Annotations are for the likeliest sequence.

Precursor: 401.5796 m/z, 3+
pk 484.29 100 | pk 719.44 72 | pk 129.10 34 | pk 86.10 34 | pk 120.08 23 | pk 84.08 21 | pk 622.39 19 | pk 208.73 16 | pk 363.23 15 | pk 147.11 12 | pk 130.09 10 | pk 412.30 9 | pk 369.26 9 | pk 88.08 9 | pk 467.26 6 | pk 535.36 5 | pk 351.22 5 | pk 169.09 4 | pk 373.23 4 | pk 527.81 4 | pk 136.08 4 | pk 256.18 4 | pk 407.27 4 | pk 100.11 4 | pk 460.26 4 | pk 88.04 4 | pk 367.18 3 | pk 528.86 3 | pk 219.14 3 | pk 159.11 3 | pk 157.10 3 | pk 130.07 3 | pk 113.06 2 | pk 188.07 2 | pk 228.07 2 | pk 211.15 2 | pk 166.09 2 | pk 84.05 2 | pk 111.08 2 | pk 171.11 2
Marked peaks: y(1) +K = 147.11, y(3) +FL = 407.27, y(4) +K = 535.36, y(5) +S = 622.39, y(6) +P = 719.44, b(2) +RV = 256.18, b(3) +L = 369.26, b(4) +D = 484.29, y(1)-H2O = 129.10, y(1)-NH3 = 130.09, y(6)-H2O²⁺ = 351.22, b(2)-NH3²⁺ = 120.08, b(4)-NH3 = 467.26, internal PSKF = 460.26, Imm-K-NH3 = 84.08, Imm-L/I = 86.10, Imm-D = 88.04
What it could be:
- RVLDPSKFLK [99%]
Mods: none
Chemical formula: C56H95N15O14
Error: -1.1 ppm
Backbone bonds with an ion: 7 of 9
Taxon: Homo sapiens
Order taken from the database: R1-V2, F8-L9

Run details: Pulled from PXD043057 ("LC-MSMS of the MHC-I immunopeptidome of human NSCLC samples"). organism=Homo sapiens. Sample conditions: material: lung tumor tissue; clinical group: non-small cell lung carcinoma; extract: MHC class I immunoprecipitation (W6/32), eluted peptides. Peptides analyzed as is, no protease digest. Instrument: orbitrap.